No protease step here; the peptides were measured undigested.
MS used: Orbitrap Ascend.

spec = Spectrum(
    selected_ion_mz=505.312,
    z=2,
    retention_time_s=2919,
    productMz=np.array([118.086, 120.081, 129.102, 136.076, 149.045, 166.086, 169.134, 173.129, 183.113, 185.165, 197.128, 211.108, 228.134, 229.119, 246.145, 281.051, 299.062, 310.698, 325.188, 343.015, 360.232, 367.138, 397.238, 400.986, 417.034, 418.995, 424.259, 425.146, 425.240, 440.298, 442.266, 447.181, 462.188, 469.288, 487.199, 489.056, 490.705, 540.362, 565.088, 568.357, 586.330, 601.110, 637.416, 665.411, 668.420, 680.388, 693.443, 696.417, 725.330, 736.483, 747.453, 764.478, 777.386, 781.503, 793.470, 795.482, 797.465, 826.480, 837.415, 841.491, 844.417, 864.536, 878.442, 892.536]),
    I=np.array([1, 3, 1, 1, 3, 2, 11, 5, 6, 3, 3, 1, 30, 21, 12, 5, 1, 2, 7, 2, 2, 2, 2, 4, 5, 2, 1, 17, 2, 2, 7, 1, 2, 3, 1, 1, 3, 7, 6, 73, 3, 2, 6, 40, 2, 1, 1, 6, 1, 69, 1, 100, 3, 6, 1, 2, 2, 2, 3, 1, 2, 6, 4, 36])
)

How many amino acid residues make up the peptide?
Its length is 9 residues.

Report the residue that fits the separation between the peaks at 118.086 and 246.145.
Delta = 128.059; match: glutamine (Q) (residue mass 128.059).

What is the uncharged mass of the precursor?
1008.609 Da, found by subtracting 1.00728 from the m/z and multiplying the difference by 2.

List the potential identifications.
VLRAQPVQV
Confidence in the match: very high, 99%

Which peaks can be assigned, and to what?
y1 = 118.086 | int. PV-CO = 169.134 | a2 = 185.165 | int. PV = 197.128 | y2-H2O = 228.134 | y2-NH3 = 229.119 | y2 = 246.145 | int. QPV = 325.188 | y4-NH3 = 425.240 | b4 = 440.298 | y4 = 442.266 | int. LRAQ = 469.288 | a5 = 540.362 | b5 = 568.357 | a6 = 637.416 | b6 = 665.411 | a7 = 736.483 | b7-NH3 = 747.453 | b7 = 764.478 | y7 = 797.465 | a8 = 864.536 | b8 = 892.536

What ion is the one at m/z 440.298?
Identity of m/z 440.298: b4 - the first 4 residues (VLRA), charge 1+.

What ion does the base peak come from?
Ion: b7. m/z: 764.478. Corresponds to the first 7 residues (VLRAQPV), charge 1+.